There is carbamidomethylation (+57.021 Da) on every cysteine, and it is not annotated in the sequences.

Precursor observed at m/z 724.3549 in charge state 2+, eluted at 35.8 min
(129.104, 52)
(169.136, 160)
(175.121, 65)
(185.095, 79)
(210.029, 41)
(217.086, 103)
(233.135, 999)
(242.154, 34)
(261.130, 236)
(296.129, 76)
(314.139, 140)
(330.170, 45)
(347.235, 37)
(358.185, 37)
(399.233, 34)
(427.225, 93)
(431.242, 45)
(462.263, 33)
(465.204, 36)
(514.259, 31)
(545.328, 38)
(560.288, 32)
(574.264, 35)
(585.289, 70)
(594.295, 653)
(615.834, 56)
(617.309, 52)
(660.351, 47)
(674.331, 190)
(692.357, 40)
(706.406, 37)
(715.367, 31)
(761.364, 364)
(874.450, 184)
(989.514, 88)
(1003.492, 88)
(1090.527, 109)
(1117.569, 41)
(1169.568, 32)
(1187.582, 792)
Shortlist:
#1 M[Oxidation]LPSELSGGEQQR 0.99
Modifications: oxidation on M1
Molecular formula: C58H98N18O23S
Calculated mass: 1446.6773 Da
Precursor mass error: +12.4 ppm
Bonds covered: 10 of 12
From protein: Cell division ATP-binding protein FtsE (ftsE, A0A1D2LB10)
Order not fixed by the main ion series: M1-L2
Peak annotations:
175.121	y1
185.095	internal PS
217.086	internal SE
233.135	a2
261.130	b2
296.129	internal PSE-H2O
314.139	internal PSE
330.170	internal SEL
358.185	b3
427.225	internal LPSE
431.242	y3
514.259	internal PSELS
560.288	y4
574.264	b5
585.289	y11-H2O^2
594.295	y11^2
617.309	y5
674.331	y6
692.357	parent-CH4SO^2
761.364	y7
874.450	y8
1003.492	y9
1090.527	y10
1169.568	y11-H2O
1187.582	y11

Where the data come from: Conditions of this sample: material: bacterial cells; medium: meat simulation medium; time: exponential growth phase. The digest was prepared with trypsin. Acquisition: HCD on Q Exactive HF-X.